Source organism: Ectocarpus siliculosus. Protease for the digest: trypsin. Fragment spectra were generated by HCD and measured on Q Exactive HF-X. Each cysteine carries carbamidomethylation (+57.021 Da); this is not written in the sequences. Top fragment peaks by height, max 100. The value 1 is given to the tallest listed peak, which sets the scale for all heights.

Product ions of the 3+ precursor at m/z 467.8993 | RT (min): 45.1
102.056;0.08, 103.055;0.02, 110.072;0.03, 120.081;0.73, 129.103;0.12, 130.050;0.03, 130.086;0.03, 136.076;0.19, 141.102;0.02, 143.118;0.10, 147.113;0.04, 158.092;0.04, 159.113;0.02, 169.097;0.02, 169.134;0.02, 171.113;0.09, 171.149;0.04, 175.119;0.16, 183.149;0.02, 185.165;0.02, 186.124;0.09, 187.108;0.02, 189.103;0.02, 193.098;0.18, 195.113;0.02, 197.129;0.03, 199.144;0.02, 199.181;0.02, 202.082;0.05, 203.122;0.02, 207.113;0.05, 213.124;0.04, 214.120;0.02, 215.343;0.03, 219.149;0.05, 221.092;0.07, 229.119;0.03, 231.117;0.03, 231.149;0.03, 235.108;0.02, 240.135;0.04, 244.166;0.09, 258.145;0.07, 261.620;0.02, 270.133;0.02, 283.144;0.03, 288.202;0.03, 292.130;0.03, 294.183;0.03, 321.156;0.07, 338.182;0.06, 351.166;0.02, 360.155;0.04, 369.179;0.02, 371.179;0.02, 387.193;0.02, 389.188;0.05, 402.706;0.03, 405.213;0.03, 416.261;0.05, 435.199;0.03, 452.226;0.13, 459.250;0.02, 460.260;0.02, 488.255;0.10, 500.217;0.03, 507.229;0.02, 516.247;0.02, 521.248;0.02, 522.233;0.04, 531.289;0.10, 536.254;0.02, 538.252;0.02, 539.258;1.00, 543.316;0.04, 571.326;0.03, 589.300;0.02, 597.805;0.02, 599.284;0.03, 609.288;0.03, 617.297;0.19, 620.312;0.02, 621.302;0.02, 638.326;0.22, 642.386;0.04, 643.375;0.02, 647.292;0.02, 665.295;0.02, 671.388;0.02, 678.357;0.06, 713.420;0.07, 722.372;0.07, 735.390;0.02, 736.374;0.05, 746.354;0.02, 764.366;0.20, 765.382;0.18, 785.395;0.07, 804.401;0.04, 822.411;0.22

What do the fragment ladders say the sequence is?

At charge 3+, a precursor m/z of 467.8993 gives a neutral mass of 1400.676 Da.

y series, C-terminal residue first, counted from water plus a proton (19.018):
y1 175.119: +156.101 = R
y2 338.182: +163.063 = Y
y3 452.226: +114.044 = N
y4 539.258: +87.032 = S
y5 638.326: +99.068 = V
y6 785.395: +147.069 = F
Remaining mass between the last y ion and MH+: 616.29 = a stretch that the mass alone does not identify

Beginning at a proton (1.007), read the b ions from the N-terminus:
b2 258.145: +257.138 = maybe E + K, or R + T; order not shown
b3 389.188: +131.043 = M
b4 488.255: +99.067 = V
b5 617.297: +129.042 = E
b6 764.366: +147.069 = F

Reading, N- to C-terminus: <gap 257.138>MVEFVSNYR (unresolved stretches are given as masses).

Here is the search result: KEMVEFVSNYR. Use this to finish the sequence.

257.138 Da is KE, whose residues add up to 257.138.
Calculated mass 1400.676 Da; observed 1400.676 Da.

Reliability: almost certain
Identified fragments: 102.06: Imm-E, 120.08: Imm-F, 136.08: Imm-Y, 158.09: y1-NH3+, 159.11: int(VS-CO), 169.10: int(VS-H2O), 175.12: y1+, 187.11: int(VS), 202.08: int(SN), 203.12: int(MV-CO), 229.12: int(VE), 231.12: int(MV), 240.14: b2-H2O+, 258.15: b2+, 261.62: y4-NH3++, 270.13: y4++, 321.16: y2-NH3+, 338.18: y2+, 371.18: b3-H2O+, 389.19: b3+, 435.20: y3-NH3+, 452.23: y3+, 460.26: a4+, 488.26: b4+, 507.23: int(MVEF), 521.25: y4-H2O+, 522.23: y4-NH3+, 539.26: y4+, 589.30: a5+, 599.28: b5-H2O+, 617.30: b5+, 620.31: y5-H2O+, 621.30: y5-NH3+, 638.33: y5+, 736.37: a6+, 746.35: b6-H2O+, 764.37: b6+, 785.40: y6+